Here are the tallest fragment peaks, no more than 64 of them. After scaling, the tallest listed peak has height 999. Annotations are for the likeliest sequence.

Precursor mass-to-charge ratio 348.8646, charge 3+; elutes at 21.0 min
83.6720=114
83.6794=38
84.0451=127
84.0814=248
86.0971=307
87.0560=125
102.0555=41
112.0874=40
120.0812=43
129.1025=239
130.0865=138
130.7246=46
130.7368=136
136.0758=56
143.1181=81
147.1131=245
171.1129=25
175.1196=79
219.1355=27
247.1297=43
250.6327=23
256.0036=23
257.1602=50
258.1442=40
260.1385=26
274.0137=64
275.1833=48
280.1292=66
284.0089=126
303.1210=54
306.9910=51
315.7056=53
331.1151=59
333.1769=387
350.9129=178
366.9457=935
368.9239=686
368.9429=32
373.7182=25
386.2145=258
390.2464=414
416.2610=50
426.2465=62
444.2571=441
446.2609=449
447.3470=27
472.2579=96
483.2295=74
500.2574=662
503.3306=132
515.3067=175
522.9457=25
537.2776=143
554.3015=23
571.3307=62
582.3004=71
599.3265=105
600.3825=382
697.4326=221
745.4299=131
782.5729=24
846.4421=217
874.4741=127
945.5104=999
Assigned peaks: 147.1131 y1 +K, 333.1769 y3 +GE, 446.2609 y4 +L, 386.2145 b3 +RTQ, 500.2574 b4 +N, 250.6327 b4(2+), 599.3265 b5 +V, 129.1025 y1-18, 130.0865 y1-17, 258.1442 y2-18, 483.2295 b4-17, 582.3004 b5-17, 571.3307 a5, 84.0451 immonium E-18, 84.0814 immonium K-17, 86.0971 immonium L/I, 87.0560 immonium N, 102.0555 immonium E, 112.0874 immonium R-17
Rank 1: RTQNVLGEK 99%
Modifications: none | Precursor error: -0.4 ppm | Bonds covered: 5 of 8 | Source protein: Small ribosomal subunit protein uS3 (RPS3, P23396) | Residues: 54-62 | Protein's organism: Homo sapiens | Order taken from the database: R1-Q3, G7-E8

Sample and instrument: The analysed material came from Homo sapiens. The sample: material: leukemic blasts; clinical group: acute myeloid leukemia; extract: MHC class I peptides. No protease was used to prepare these peptides. Tandem mass spectra were obtained on Q Exactive HF.